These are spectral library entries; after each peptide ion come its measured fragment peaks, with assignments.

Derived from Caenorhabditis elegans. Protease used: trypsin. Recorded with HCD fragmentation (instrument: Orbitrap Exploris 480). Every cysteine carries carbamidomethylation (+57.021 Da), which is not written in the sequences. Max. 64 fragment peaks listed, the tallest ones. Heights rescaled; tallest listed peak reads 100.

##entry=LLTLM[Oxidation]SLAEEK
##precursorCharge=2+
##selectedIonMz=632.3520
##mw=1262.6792
│ mass │ norm. int. [%] │ assignment │
│ 120.0801 │ 14 │  │
│ 127.0862 │ 6 │  │
│ 129.0650 │ 4 │  │
│ 129.1016 │ 9 │ y1-H2O │
│ 136.0749 │ 4 │  │
│ 147.1124 │ 7 │ y1 │
│ 155.0809 │ 6 │  │
│ 159.0905 │ 4 │  │
│ 169.0962 │ 6 │  │
│ 172.1068 │ 5 │  │
│ 175.1178 │ 21 │  │
│ 183.0759 │ 5 │  │
│ 185.0904 │ 6 │  │
│ 185.1638 │ 6 │  │
│ 187.1066 │ 100 │  │
│ 187.1393 │ 12 │  │
│ 199.1792 │ 26 │ a2 │
│ 200.1026 │ 15 │  │
│ 213.0869 │ 7 │  │
│ 213.1596 │ 5 │  │
│ 215.1014 │ 29 │  │
│ 215.1383 │ 10 │  │
│ 217.1352 │ 4 │  │
│ 227.1751 │ 17 │ b2 │
│ 232.1278 │ 8 │  │
│ 246.1795 │ 4 │  │
│ 274.1858 │ 73 │  │
│ 274.2223 │ 4 │  │
│ 276.1543 │ 6 │ y2 │
│ 310.2102 │ 4 │ b3-H2O │
│ 311.1346 │ 11 │  │
│ 312.1543 │ 8 │  │
│ 327.1670 │ 6 │  │
│ 328.1606 │ 5 │  │
│ 328.2209 │ 6 │ b3 │
│ 343.1588 │ 27 │  │
│ 389.2117 │ 12 │  │
│ 414.1964 │ 9 │  │
│ 476.2389 │ 10 │ y4 │
│ 497.2165 │ 5 │  │
│ 516.2535 │ 18 │  │
│ 536.2800 │ 20 │  │
│ 575.3014 │ 4 │  │
│ 615.3104 │ 5 │  │
│ 623.3386 │ 5 │ precursor-H2O^2 │
│ 676.3461 │ 12 │ y6 │
│ 691.3292 │ 5 │  │
│ 722.3597 │ 46 │  │
│ 758.3192 │ 5 │  │
│ 759.3867 │ 6 │ y7-CH4SO │
│ 804.4160 │ 5 │  │
│ 823.3832 │ 18 │ y7 │
│ 832.4088 │ 8 │  │
│ 833.3854 │ 11 │  │
│ 850.4179 │ 38 │  │
│ 904.4570 │ 5 │  │
│ 921.4503 │ 77 │  │
│ 936.4694 │ 10 │ y8 │
│ 937.4594 │ 4 │  │
│ 951.4849 │ 14 │  │
│ 973.5220 │ 10 │ y9-CH4SO │
│ 1032.4883 │ 14 │  │
│ 1037.5134 │ 20 │ y9 │
│ 1049.5110 │ 32 │  │
END
P(correct): 90%

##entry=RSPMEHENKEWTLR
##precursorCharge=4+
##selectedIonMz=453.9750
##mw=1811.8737
│ mass │ norm. int. [%] │ assignment │
│ 120.0801 │ 42 │  │
│ 129.1018 │ 68 │  │
│ 130.0498 │ 10 │  │
│ 130.0646 │ 21 │  │
│ 130.0856 │ 16 │  │
│ 136.0755 │ 33 │  │
│ 157.1015 │ 73 │  │
│ 159.0911 │ 30 │ Imm-W │
│ 175.1184 │ 32 │ y1 │
│ 187.1448 │ 13 │ int(TL-CO) │
│ 215.1385 │ 16 │ int(TL) │
│ 244.1392 │ 33 │ b2 │
│ 279.6554 │ 21 │ y4-NH3^2 │
│ 288.2023 │ 22 │ y2 │
│ 339.6655 │ 30 │  │
│ 364.8337 │ 16 │  │
│ 369.6700 │ 37 │ b6^2 │
│ 370.1776 │ 12 │  │
│ 389.2487 │ 82 │ y3 │
│ 404.1918 │ 17 │  │
│ 404.5229 │ 18 │  │
│ 404.8722 │ 34 │ y9^3 │
│ 407.8468 │ 12 │  │
│ 413.5232 │ 42 │ b10^3 │
│ 420.8207 │ 11 │  │
│ 432.8421 │ 33 │  │
│ 434.1899 │ 30 │ b7^2 │
│ 435.2038 │ 19 │  │
│ 444.2347 │ 23 │ a4 │
│ 444.7050 │ 11 │  │
│ 445.2239 │ 17 │  │
│ 445.4634 │ 17 │  │
│ 449.4725 │ 52 │ precursor-H2O^4 │
│ 449.7231 │ 44 │ precursor-NH3^4 │
│ 450.2184 │ 16 │  │
│ 466.2091 │ 20 │  │
│ 466.8820 │ 17 │  │
│ 468.6967 │ 14 │  │
│ 472.2319 │ 42 │ b4 │
│ 473.7528 │ 17 │ y7^2 │
│ 491.2118 │ 26 │ b8^2 │
│ 529.2766 │ 18 │ y8-H2O^2 │
│ 547.2535 │ 14 │  │
│ 555.2570 │ 30 │ b9^2 │
│ 562.2641 │ 15 │  │
│ 573.2786 │ 24 │ a5 │
│ 575.3292 │ 100 │ y4 │
│ 601.2722 │ 64 │ b5 │
│ 606.8104 │ 25 │ y9^2 │
│ 607.3041 │ 23 │  │
│ 610.7755 │ 18 │ b10-H2O^2 │
│ 611.2778 │ 24 │ b10-H2O^2 M+1 │
│ 619.7710 │ 14 │  │
│ 620.2822 │ 25 │  │
│ 662.8209 │ 16 │ y10-NH3^2 │
│ 665.3247 │ 14 │  │
│ 675.3882 │ 18 │  │
│ 686.3584 │ 12 │ y5-H2O │
│ 693.3436 │ 19 │  │
│ 704.3698 │ 36 │ y5 │
│ 795.2144 │ 14 │  │
│ 1533.7532 │ 13 │  │
END
P(correct): 99%

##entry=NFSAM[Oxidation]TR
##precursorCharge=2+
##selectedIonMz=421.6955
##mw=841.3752
│ mass │ norm. int. [%] │ assignment │
│ 120.0801 │ 69 │ Imm-F │
│ 129.1017 │ 9 │  │
│ 130.0646 │ 17 │  │
│ 130.0858 │ 7 │  │
│ 136.0749 │ 4 │  │
│ 141.1015 │ 13 │  │
│ 143.0811 │ 4 │  │
│ 147.1121 │ 6 │  │
│ 159.1122 │ 3 │  │
│ 169.0970 │ 6 │  │
│ 172.0754 │ 3 │  │
│ 173.1272 │ 8 │  │
│ 175.0864 │ 14 │  │
│ 175.1180 │ 17 │ y1 │
│ 189.1022 │ 4 │  │
│ 207.1121 │ 4 │  │
│ 212.1022 │ 8 │  │
│ 215.1383 │ 4 │  │
│ 217.0964 │ 21 │  │
│ 234.1225 │ 95 │ a2 │
│ 245.0914 │ 13 │ b2-NH3 │
│ 262.1179 │ 14 │ b2 │
│ 275.1700 │ 6 │  │
│ 276.1659 │ 8 │ y2 │
│ 303.2119 │ 9 │  │
│ 315.0959 │ 13 │  │
│ 337.6665 │ 4 │  │
│ 359.2028 │ 5 │ y3-CH4SO │
│ 364.6730 │ 4 │ y6^2 │
│ 369.6618 │ 7 │  │
│ 372.2046 │ 8 │  │
│ 372.6672 │ 7 │  │
│ 374.6562 │ 5 │  │
│ 377.2130 │ 9 │  │
│ 377.7096 │ 10 │  │
│ 384.1846 │ 4 │  │
│ 386.2193 │ 40 │  │
│ 387.1324 │ 4 │  │
│ 388.2551 │ 6 │  │
│ 395.6626 │ 8 │  │
│ 404.6651 │ 12 │  │
│ 407.7410 │ 6 │  │
│ 430.2386 │ 22 │ y4-CH4SO │
│ 459.2929 │ 5 │  │
│ 490.2473 │ 4 │  │
│ 494.2372 │ 42 │ y4 │
│ 517.2704 │ 85 │ y5-CH4SO │
│ 534.7685 │ 4 │  │
│ 546.3058 │ 4 │  │
│ 560.3334 │ 10 │  │
│ 575.7759 │ 3 │  │
│ 581.2680 │ 100 │ y5 │
│ 591.2549 │ 4 │  │
│ 633.3268 │ 6 │  │
│ 656.3663 │ 5 │  │
│ 657.3605 │ 4 │  │
│ 664.3379 │ 9 │ y6-CH4SO │
│ 674.3687 │ 20 │  │
│ 675.3553 │ 7 │  │
│ 728.3375 │ 8 │ y6 │
│ 738.3188 │ 38 │  │
│ 743.4013 │ 11 │  │
│ 746.4127 │ 5 │  │
│ 771.4393 │ 3 │  │
END
P(correct): 99%

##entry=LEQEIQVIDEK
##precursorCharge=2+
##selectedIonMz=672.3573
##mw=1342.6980
│ mass │ norm. int. [%] │ assignment │
│ 120.0803 │ 18 │  │
│ 129.1018 │ 40 │ y1-H2O │
│ 130.0859 │ 13 │ y1-NH3 │
│ 136.0752 │ 37 │  │
│ 147.1123 │ 41 │ y1 │
│ 155.0822 │ 13 │  │
│ 157.2974 │ 11 │  │
│ 175.1180 │ 16 │  │
│ 185.1647 │ 11 │  │
│ 215.1378 │ 100 │ a2 │
│ 216.6946 │ 13 │  │
│ 240.0961 │ 22 │ int(EQ-H2O) │
│ 243.1332 │ 48 │ b2 │
│ 244.1332 │ 12 │  │
│ 246.1794 │ 18 │  │
│ 254.1508 │ 14 │  │
│ 258.1071 │ 21 │ int(EQ) │
│ 258.1447 │ 16 │ y2-H2O │
│ 276.1552 │ 32 │ y2 │
│ 371.1916 │ 37 │ b3 │
│ 391.1805 │ 40 │ y3 │
│ 482.2211 │ 23 │ b4-H2O │
│ 500.2329 │ 17 │ b4 │
│ 504.2650 │ 44 │ y4 │
│ 542.2858 │ 33 │ y9-H2O^2 │
│ 595.2650 │ 13 │  │
│ 603.3346 │ 42 │ y5 │
│ 691.6996 │ 12 │  │
│ 692.3337 │ 13 │  │
│ 714.3636 │ 25 │ y6-NH3 │
│ 731.3884 │ 59 │ y6 │
│ 820.3907 │ 16 │  │
│ 844.4768 │ 42 │ y7 │
│ 973.5291 │ 52 │ y8 │
│ 974.5170 │ 22 │  │
│ 984.4515 │ 29 │  │
│ 985.4672 │ 19 │  │
│ 1069.5243 │ 22 │  │
│ 1084.5529 │ 30 │ y9-NH3 │
│ 1101.5881 │ 50 │ y9 │
│ 1102.5654 │ 18 │  │
END
P(correct): 99%

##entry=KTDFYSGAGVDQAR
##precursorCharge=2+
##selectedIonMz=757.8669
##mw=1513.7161
│ mass │ norm. int. [%] │ assignment │
│ 125.1889 │ 11 │  │
│ 129.1013 │ 61 │  │
│ 136.0755 │ 13 │ Imm-Y │
│ 159.0990 │ 10 │  │
│ 175.1190 │ 20 │ y1 │
│ 209.1387 │ 37 │  │
│ 230.1476 │ 16 │ b2 │
│ 237.1344 │ 34 │  │
│ 258.1433 │ 11 │  │
│ 260.5196 │ 11 │  │
│ 345.1777 │ 16 │ b3 │
│ 364.1496 │ 14 │ int(TDF) │
│ 374.2110 │ 33 │ y3 │
│ 477.2451 │ 10 │  │
│ 492.2477 │ 18 │ b4 │
│ 510.2552 │ 13 │  │
│ 608.8116 │ 17 │  │
│ 627.3109 │ 12 │ y6-H2O │
│ 645.3241 │ 27 │ y6 │
│ 655.3079 │ 17 │ b5 │
│ 716.3605 │ 14 │ y7 │
│ 748.8587 │ 40 │ precursor-H2O^2 │
│ 749.3486 │ 24 │ precursor-NH3^2 │
│ 773.3891 │ 43 │ y8 │
│ 860.4170 │ 100 │ y9 │
│ 1023.4712 │ 61 │ y10 │
│ 1034.5073 │ 19 │  │
│ 1170.5400 │ 47 │ y11 │
│ 1216.6226 │ 12 │  │
│ 1277.6190 │ 18 │  │
│ 1285.5687 │ 51 │ y12 │
│ 1386.6212 │ 39 │ y13 │
END
P(correct): 99%

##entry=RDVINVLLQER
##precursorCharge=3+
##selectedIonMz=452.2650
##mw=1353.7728
│ mass │ norm. int. [%] │ assignment │
│ 120.0802 │ 24 │  │
│ 170.6480 │ 14 │  │
│ 175.1181 │ 20 │ y1 │
│ 178.2937 │ 12 │  │
│ 185.1646 │ 14 │  │
│ 192.9468 │ 15 │  │
│ 224.0263 │ 15 │  │
│ 230.1488 │ 24 │  │
│ 373.8865 │ 12 │  │
│ 389.6684 │ 12 │  │
│ 432.2173 │ 37 │ y3 │
│ 438.5513 │ 13 │  │
│ 477.4770 │ 13 │  │
│ 484.2873 │ 21 │ b4 │
│ 502.0211 │ 14 │  │
│ 545.3002 │ 100 │ y4 │
│ 598.3226 │ 66 │ b5 │
│ 646.3579 │ 42 │  │
│ 658.3822 │ 40 │ y5 │
│ 669.4006 │ 19 │ a6 │
│ 697.4012 │ 52 │ b6 │
│ 698.3944 │ 16 │  │
│ 931.8880 │ 14 │  │
END
P(correct): 99%